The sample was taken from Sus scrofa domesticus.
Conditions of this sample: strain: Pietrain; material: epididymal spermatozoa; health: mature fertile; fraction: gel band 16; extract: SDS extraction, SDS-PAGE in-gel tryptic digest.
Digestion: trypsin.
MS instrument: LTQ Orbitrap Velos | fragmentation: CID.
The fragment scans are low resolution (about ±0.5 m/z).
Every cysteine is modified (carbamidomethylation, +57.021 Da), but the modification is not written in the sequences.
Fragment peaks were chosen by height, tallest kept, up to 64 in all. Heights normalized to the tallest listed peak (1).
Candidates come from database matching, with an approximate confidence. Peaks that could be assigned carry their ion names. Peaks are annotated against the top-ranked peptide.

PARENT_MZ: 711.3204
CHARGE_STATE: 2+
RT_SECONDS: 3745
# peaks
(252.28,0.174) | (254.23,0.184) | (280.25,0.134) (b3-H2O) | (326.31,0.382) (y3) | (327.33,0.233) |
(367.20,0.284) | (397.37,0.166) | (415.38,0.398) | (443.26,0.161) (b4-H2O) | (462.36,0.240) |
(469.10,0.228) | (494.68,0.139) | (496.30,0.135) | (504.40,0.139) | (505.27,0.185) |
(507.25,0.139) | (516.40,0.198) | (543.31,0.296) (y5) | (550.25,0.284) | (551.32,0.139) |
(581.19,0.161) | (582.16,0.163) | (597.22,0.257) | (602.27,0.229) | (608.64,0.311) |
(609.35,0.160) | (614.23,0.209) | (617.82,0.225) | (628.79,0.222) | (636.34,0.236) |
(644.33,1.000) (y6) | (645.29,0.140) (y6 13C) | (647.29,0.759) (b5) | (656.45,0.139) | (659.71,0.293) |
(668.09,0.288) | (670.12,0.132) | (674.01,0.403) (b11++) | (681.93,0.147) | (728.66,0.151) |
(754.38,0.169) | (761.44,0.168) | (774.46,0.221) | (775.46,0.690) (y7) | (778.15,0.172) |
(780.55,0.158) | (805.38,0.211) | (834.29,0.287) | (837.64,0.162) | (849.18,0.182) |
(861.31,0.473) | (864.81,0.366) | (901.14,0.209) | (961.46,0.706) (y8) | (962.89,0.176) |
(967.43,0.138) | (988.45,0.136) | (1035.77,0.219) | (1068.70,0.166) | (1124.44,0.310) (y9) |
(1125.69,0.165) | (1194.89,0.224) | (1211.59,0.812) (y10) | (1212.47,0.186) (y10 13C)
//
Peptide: PLSYWMTGCHLG
ID confidence: firm
Mods: only the fixed ones | Calculated mass: 1420.6268 Da | Precursor error: -0.4 ppm | Share of listed intensity explained: 36% | Bond coverage: 8 of 11 | Protein: Lysozyme like 6 (LYZL6, A0A8D0MBH6) | Location: 137-148 | Species: Sus scrofa | Neutral mass: 1420.626 Da